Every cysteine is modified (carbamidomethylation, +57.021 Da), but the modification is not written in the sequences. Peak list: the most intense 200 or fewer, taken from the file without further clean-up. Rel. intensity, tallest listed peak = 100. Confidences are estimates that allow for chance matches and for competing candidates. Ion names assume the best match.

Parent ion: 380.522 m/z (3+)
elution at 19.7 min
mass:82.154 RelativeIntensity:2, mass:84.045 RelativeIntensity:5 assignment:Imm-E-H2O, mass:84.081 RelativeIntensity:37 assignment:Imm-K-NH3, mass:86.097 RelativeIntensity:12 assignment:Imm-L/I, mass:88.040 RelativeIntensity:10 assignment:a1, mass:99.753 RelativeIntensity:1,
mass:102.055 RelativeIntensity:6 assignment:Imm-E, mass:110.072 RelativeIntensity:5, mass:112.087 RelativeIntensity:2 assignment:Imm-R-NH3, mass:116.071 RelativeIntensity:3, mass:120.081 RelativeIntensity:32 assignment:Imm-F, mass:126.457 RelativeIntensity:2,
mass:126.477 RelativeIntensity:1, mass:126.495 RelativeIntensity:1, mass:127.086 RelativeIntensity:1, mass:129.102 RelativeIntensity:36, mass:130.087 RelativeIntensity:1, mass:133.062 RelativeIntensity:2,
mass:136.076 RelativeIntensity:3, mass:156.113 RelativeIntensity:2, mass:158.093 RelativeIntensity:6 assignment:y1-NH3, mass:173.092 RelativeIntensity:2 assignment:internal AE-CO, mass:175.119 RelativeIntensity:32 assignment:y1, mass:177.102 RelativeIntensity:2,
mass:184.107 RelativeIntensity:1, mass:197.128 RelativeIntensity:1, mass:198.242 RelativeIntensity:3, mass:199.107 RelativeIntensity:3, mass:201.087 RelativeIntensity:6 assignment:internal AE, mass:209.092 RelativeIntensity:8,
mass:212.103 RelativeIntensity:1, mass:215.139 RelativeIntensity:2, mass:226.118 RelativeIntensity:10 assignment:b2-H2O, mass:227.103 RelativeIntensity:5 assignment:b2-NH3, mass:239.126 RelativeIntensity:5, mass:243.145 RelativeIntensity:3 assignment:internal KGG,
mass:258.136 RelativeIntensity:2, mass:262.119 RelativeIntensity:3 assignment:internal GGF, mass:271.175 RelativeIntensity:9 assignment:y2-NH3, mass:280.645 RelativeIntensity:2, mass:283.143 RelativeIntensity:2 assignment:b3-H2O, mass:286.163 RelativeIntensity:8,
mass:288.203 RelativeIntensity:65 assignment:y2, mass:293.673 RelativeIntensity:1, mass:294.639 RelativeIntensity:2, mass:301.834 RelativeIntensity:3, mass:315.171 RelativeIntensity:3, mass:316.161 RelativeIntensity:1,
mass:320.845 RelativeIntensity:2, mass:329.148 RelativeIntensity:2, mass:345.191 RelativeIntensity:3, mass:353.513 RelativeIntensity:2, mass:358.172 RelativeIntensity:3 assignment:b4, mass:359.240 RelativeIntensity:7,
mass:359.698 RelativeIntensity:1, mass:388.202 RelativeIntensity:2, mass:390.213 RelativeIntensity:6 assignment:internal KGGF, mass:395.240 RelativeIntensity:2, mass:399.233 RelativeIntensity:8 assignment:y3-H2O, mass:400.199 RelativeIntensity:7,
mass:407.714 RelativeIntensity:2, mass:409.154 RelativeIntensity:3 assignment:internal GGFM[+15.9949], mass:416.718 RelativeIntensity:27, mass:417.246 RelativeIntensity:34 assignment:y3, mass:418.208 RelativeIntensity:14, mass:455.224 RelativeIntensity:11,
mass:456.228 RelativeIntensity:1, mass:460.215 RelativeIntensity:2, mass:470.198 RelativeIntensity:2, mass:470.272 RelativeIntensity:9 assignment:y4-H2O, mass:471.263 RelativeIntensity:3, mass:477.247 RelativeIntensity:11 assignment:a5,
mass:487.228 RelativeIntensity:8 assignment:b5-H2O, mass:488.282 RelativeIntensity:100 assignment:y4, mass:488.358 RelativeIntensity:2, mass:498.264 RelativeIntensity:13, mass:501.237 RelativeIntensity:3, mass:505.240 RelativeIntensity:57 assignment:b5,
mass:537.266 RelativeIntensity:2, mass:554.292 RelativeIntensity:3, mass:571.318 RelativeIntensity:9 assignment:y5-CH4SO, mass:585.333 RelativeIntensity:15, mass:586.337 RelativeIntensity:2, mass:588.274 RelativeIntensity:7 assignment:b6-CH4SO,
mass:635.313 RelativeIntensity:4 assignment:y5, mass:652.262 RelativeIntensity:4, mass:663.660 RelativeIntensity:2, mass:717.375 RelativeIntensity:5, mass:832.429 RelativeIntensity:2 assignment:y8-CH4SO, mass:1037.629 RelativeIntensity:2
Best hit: DKGGFM[+15.9949]AELR
Certainty: 99%
Mods: oxidation on M6
Chemical formula: C48H78N14O16S
Intensity explained: 67%
Protein match: Exosome complex component RRP45 (SMACR_06484, A0A8S8ZQI9)
Taxon: Sordaria macrospora

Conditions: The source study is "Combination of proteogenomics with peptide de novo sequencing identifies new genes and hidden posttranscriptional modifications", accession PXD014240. The sample comes from Sordaria macrospora. Sample conditions: strain: R19027 (wild type); genotype: wild type; genome: PRJNA391581; material: mycelium; time: 7 days; medium: BMM liquid medium; method: trypsin digestion, pH 8. The sample was digested using trypsin.